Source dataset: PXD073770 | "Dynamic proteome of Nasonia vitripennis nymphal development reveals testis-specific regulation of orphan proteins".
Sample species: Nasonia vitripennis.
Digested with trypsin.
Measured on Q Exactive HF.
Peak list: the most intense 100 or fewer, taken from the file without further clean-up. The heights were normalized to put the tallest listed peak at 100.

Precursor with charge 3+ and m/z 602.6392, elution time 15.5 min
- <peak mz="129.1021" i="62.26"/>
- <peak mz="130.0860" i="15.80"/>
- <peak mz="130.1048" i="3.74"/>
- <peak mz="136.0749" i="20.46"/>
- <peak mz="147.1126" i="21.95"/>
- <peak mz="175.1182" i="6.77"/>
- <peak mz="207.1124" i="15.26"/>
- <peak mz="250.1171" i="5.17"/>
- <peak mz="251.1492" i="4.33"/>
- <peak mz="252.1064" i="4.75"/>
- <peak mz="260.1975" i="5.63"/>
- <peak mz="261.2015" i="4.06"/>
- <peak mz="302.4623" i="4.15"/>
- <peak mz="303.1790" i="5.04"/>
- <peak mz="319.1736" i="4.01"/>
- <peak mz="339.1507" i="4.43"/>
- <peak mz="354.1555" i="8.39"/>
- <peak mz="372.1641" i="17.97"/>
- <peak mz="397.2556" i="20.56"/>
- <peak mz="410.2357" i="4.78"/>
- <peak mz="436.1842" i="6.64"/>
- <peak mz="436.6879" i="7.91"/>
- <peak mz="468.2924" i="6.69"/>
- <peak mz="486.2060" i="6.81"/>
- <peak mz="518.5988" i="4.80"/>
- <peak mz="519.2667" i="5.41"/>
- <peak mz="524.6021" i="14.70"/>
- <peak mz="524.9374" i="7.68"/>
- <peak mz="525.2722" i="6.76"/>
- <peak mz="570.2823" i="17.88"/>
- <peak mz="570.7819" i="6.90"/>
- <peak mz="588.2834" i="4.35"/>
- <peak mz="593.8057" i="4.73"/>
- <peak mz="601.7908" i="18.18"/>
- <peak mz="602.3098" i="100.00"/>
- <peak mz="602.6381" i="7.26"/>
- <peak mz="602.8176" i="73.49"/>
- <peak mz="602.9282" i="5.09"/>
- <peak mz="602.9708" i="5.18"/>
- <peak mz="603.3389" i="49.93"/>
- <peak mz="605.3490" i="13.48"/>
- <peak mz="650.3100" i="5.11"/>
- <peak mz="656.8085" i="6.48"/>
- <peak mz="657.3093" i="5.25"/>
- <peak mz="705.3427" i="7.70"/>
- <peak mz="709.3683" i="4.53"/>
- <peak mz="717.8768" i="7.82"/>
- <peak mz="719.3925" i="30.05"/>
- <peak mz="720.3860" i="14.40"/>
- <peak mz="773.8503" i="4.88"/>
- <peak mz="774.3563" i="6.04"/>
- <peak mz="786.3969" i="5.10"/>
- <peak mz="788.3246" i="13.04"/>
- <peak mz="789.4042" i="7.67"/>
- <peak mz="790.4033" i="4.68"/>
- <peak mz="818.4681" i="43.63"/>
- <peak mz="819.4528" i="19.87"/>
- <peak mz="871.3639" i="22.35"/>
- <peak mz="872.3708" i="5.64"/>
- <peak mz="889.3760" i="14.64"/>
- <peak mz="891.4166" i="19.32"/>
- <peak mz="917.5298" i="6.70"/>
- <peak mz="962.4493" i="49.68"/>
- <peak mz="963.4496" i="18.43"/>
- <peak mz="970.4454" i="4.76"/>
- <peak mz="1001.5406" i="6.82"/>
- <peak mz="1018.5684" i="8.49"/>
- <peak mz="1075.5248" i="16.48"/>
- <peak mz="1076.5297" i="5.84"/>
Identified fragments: 147.1126 is y1, 260.1975 is y2, 397.2556 is y3, 468.2924 is y4, 605.3490 is y5, 303.1790 is y5²⁺, 719.3925 is y6, 818.4681 is y7, 917.5298 is y8, 1018.5684 is y9, 717.8768 is y13²⁺, 786.3969 is y14²⁺, 524.6021 is y14³⁺, 372.1641 is b3, 486.2060 is b4, 788.3246 is b7, 889.3760 is b8, 705.3427 is b13²⁺, 773.8503 is b14²⁺, 129.1021 is y1-H2O, 130.0860 is y1-NH3, 1001.5406 is y9-NH3, 709.3683 is y13-NH3²⁺, 354.1555 is b3-H2O, 871.3639 is b8-H2O, 436.1842 is b8-H2O²⁺, 436.6879 is b8-NH3²⁺, 970.4454 is b9-H2O, 207.1124 is a2, 602.6381 is parent³⁺, 251.1492 is HL internal, 252.1064 is HN internal, 136.0749 is imm Y, 130.1048 is y1-H2O 13C, 524.9374 is y14³⁺ 13C, 525.2722 is y14³⁺ 13C2, 602.9708 is parent³⁺ 13C, 774.3563 is b14²⁺ 13C, 872.3708 is b8-H2O 13C
Peptide matches: {"AYHNSSQTVVNHAHLK": "99%"}
Error: -0.6 ppm
Protein: T-complex protein 1 subunit alpha (100115577, A0A7M7G490)
Organism: Nasonia vitripennis
Observed mass: 1804.896 Da